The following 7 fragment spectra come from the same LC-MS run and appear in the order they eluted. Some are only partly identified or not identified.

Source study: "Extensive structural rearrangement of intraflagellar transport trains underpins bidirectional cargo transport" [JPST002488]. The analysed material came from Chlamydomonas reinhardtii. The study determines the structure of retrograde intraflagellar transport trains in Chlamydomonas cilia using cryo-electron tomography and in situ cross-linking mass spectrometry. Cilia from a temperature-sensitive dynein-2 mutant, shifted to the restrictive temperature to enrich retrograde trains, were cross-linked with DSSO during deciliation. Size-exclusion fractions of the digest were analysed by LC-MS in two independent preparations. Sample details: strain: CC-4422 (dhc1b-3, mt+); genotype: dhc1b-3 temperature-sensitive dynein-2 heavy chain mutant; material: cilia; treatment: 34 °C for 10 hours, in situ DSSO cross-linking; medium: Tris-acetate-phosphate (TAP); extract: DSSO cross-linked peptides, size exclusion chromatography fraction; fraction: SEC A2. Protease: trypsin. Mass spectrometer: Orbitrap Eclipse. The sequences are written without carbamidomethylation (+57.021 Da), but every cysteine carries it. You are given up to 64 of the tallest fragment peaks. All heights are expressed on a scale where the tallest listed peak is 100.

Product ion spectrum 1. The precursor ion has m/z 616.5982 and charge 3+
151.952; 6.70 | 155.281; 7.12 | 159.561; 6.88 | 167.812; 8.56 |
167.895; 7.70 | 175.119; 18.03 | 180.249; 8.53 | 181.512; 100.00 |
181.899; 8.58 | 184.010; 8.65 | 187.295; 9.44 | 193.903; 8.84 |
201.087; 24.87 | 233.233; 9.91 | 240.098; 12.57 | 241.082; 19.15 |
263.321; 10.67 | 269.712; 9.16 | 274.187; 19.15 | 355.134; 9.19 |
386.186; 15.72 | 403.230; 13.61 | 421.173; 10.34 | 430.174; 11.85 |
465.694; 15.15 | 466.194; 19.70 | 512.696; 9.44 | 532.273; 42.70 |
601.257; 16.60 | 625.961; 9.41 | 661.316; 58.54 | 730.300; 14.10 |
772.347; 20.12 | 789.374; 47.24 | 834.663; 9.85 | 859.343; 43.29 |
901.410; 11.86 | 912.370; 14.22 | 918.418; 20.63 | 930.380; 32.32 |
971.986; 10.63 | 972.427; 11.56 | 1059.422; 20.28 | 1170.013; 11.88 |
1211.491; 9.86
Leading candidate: EGREEEEAEQEEEVR - almost certain
Modified residues: none; Precursor mass error: -4.8 ppm; Bond coverage: 10 of 14; Organism: Chlamydomonas reinhardtii
Peak assignments:
- y1, 175.119
- y2, 274.187
- y3, 403.230
- y4, 532.273
- y5, 661.316
- y6, 789.374
- y7, 918.418
- b5, 601.257
- b6, 730.300
- b7, 859.343
- b7++, 430.174
- b8, 930.380
- b8++, 465.694
- b9, 1059.422
- y6-NH3, 772.347
- y6-H2O++, 386.186
- y8-NH3, 972.427
- b7-H2O++, 421.173
- b8-H2O, 912.370
- internal-EA, 201.087

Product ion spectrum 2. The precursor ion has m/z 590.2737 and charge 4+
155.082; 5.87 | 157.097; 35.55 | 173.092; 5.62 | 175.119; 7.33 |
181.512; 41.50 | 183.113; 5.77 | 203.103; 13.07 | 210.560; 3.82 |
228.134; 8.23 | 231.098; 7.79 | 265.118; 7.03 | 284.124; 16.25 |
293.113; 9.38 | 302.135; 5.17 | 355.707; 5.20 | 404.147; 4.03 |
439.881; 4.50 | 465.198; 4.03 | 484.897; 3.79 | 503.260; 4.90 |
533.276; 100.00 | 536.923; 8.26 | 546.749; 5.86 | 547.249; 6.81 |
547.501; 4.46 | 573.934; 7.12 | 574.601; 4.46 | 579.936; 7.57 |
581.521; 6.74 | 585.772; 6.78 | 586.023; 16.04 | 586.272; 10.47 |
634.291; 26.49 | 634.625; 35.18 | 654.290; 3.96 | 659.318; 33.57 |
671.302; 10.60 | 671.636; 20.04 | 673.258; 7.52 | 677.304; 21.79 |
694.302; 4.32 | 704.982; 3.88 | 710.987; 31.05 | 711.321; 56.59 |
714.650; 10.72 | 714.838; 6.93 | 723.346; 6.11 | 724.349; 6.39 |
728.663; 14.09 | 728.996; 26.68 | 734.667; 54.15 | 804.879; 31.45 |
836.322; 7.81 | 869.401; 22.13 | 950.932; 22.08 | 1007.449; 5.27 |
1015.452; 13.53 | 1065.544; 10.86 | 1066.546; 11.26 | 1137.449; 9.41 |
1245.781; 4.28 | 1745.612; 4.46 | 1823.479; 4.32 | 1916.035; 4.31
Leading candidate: GVATEYEYQHDPEELHRER - almost certain
Modified residues: none; Precursor mass error: -0.7 ppm; Bond coverage: 11 of 18; Organism: Chlamydomonas reinhardtii
Peak assignments:
- y1, 175.119
- y5++, 355.707
- y8, 1065.544
- y8++, 533.276
- y10++, 659.318
- y10+++, 439.881
- y11++, 723.346
- y12++, 804.879
- y12+++, 536.923
- y13++, 869.401
- y13+++, 579.936
- y14++, 950.932
- y14+++, 634.291
- y15++, 1015.452
- y15+++, 677.304
- y16+++, 710.987
- y17+++, 734.667
- b2, 157.097
- b3, 228.134
- b18+++, 728.663
- y11-NH3++, 714.838
- precursor-H2O++++, 585.772
- precursor-NH3++++, 586.023
- internal-AT-H2O, 155.082
- internal-AT, 173.092
- internal-TE-CO, 203.103
- internal-TE, 231.098
- internal-EY-CO, 265.118
- internal-ATE-H2O, 284.124
- internal-EY, 293.113
- internal-ATE, 302.135
- internal-ATEY, 465.198
- precursor-NH3++++ M+1, 586.272
- y14+++ M+1, 634.625
- y16+++ M+1, 711.321
- b18+++ M+1, 728.996
- y8 M+1, 1066.546

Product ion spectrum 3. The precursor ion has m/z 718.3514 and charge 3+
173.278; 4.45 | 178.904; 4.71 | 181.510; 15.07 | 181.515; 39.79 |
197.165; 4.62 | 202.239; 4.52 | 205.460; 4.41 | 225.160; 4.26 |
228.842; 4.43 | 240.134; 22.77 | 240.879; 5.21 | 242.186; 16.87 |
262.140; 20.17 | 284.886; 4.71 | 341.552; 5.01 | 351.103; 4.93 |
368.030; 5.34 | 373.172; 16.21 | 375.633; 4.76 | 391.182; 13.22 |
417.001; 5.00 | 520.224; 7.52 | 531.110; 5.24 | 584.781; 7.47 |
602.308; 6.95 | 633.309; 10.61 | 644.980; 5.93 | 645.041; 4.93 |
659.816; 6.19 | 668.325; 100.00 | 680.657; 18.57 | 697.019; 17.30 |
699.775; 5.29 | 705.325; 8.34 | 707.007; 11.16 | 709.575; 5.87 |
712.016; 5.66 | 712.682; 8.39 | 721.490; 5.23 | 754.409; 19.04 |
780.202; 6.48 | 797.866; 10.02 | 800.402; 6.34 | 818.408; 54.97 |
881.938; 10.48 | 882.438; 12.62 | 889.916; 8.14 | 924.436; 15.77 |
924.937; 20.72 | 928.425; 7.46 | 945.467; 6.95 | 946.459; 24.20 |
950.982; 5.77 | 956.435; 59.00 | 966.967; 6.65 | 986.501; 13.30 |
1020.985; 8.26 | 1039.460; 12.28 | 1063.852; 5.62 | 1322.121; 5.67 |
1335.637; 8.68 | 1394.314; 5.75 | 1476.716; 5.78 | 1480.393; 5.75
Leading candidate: unknown

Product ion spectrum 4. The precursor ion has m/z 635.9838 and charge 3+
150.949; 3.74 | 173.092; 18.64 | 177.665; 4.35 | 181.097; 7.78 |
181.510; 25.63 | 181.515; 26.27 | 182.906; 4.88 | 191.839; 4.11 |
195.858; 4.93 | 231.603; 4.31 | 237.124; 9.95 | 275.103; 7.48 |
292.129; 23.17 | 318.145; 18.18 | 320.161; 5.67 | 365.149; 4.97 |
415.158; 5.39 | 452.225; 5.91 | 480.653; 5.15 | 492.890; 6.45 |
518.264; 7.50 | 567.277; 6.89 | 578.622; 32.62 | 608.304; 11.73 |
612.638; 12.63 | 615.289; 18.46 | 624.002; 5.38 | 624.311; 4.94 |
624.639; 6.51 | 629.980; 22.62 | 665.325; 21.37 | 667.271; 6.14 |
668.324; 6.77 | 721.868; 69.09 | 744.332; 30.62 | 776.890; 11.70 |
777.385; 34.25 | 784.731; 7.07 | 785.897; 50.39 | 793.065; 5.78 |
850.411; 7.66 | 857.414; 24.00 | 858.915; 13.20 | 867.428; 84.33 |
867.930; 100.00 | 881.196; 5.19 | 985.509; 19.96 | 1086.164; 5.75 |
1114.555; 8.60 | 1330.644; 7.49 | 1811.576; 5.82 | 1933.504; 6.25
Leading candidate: ATYQLNTEKLEYNYR - almost certain
Modified residues: none; Precursor mass error: +1.4 ppm; Bond coverage: 11 of 14; Organism: Chlamydomonas reinhardtii
Peak assignments:
- y3, 452.225
- y4, 615.289
- y5, 744.332
- y6, 857.414
- y7, 985.509
- y8, 1114.555
- y9++, 608.304
- y10++, 665.325
- y11++, 721.868
- y12++, 785.897
- y13++, 867.428
- y13+++, 578.622
- b2, 173.092
- y12-H2O++, 776.890
- y12-NH3++, 777.385
- y13-NH3++, 858.915
- b3-H2O, 318.145
- precursor-H2O+++, 629.980
- internal-YQ, 292.129
- y13++ M+1, 867.930

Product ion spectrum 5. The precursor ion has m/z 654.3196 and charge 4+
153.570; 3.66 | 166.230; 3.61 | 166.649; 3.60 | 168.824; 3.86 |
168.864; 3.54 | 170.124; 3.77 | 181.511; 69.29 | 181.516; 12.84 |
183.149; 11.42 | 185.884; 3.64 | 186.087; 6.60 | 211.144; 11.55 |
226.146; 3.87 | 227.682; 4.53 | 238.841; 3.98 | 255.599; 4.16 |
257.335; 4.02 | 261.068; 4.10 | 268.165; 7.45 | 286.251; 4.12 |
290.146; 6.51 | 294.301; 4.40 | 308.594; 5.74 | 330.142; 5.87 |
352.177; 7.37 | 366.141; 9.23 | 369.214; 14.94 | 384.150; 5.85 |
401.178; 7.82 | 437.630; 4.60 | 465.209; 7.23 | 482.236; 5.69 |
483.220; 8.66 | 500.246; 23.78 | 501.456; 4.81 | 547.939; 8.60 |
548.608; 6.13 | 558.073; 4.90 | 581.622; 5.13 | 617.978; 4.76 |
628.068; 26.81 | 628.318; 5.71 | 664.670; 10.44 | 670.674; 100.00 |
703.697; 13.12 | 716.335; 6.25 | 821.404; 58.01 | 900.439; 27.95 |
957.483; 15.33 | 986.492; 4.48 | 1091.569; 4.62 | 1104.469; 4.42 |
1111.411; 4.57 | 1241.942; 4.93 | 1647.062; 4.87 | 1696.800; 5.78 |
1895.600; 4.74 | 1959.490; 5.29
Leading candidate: none found

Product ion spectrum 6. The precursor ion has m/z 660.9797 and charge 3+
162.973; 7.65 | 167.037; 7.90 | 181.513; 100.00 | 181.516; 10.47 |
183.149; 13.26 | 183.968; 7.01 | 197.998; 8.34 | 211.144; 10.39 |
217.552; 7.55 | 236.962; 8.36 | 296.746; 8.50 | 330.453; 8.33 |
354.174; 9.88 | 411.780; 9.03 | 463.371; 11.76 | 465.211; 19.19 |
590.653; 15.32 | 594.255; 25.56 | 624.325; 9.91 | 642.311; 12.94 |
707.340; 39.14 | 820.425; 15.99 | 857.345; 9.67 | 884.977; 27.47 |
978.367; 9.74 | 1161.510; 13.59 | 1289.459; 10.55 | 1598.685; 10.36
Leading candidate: RAWNNFNEEILESCAK - highly likely
Modified residues: only the fixed ones; Precursor mass error: +0.7 ppm; Bond coverage: 5 of 15
Peak assignments:
- y4, 465.211
- y5, 594.255
- y6, 707.340
- y6++, 354.174
- y7, 820.425
- b5, 642.311
- b9, 1161.510

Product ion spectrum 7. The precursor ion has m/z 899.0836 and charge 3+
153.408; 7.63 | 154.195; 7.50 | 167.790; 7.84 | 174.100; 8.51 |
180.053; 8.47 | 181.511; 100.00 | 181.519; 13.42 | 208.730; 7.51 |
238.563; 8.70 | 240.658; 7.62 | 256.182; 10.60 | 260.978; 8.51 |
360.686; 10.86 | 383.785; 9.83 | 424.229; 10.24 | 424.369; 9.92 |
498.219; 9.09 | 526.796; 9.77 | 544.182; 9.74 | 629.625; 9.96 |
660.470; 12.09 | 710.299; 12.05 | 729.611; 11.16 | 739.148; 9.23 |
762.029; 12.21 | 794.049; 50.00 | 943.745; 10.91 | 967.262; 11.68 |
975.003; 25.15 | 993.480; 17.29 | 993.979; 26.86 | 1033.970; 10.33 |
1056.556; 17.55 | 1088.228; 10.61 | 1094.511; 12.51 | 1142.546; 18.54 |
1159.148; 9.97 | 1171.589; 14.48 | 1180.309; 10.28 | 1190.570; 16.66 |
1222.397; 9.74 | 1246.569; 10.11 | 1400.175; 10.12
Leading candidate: no peptide assigned